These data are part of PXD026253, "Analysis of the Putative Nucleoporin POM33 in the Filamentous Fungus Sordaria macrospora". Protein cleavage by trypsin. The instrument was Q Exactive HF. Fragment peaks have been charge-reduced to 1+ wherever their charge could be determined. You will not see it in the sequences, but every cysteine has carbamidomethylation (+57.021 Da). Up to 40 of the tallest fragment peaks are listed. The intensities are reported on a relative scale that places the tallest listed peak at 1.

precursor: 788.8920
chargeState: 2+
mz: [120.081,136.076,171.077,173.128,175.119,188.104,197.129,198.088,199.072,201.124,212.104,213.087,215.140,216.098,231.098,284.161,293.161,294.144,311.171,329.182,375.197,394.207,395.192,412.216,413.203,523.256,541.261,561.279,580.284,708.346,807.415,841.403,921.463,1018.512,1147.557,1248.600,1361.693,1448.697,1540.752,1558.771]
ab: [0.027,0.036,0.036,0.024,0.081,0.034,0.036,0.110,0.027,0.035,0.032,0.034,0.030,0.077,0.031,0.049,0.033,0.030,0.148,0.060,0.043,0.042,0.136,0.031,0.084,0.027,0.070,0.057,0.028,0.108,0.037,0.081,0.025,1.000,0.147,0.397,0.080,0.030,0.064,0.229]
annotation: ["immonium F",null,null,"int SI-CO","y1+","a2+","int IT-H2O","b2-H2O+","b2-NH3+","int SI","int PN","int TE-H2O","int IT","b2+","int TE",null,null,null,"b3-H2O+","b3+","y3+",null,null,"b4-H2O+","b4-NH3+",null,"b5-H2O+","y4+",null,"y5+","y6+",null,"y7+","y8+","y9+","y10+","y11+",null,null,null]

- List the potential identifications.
  QSITEPNVFWAER 99%

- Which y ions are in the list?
  y1, y3, y4, y5, y6, y7, y8, y9, y10 and y11.